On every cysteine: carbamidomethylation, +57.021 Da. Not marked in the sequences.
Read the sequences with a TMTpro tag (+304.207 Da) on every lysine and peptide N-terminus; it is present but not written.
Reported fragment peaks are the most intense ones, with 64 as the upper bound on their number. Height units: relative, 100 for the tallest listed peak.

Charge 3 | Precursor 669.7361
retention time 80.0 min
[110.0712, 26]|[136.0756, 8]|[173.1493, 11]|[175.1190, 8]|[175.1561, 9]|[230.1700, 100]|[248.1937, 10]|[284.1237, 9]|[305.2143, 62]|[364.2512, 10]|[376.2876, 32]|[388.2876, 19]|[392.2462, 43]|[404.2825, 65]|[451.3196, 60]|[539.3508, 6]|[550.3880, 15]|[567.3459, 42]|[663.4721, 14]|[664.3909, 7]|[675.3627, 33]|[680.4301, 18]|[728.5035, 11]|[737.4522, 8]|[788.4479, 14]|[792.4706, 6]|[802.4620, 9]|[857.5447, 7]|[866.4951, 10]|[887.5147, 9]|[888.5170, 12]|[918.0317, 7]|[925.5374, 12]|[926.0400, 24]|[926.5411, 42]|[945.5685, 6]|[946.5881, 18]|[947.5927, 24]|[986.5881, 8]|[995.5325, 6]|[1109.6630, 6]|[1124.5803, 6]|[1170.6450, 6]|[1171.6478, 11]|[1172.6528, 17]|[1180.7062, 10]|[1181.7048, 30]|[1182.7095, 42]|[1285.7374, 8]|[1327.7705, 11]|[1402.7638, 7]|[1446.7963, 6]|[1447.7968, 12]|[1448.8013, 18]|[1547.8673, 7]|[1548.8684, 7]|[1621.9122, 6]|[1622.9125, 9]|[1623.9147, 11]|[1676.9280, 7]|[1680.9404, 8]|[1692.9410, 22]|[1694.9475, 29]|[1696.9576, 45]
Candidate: VYIGEEEKK, 99%
Chemical formula: C73[13C]21H154N14[15N]6O26; Share of listed intensity explained: 30%; Source protein: Phosphatidylinositol 5-phosphate 4-kinase type-2 gamma (PIP4K2C, Q8TBX8); Taxon: Homo sapiens; Measured neutral mass: 2006.186 Da; Order not shown by the fragments: none
Fragment matches: Y immonium (136.0756), tag ion (305.2143), a1 (376.2876), b1 (404.2825), y1 (451.3196), a2 (539.3508), b2 (567.3459), y6 2+ (664.3909), b3 (680.4301), b4 (737.4522), y8 2+ (802.4620), b5 (866.4951), b6 (995.5325), b7 (1124.5803), y6 (1327.7705)
Probable second peptide in the scan: SPADIVK (2+, m/z 669.42): y2 (550.3880), y3 (663.4721), b4 (675.3627), b5 (788.4479), b6 (887.5147), y6 (946.5881)

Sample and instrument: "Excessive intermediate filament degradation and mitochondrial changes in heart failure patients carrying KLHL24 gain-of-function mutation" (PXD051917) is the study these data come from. Source organism: Homo sapiens. Peptides were produced with trypsin as the protease. Acquisition: HCD on Orbitrap Exploris 480.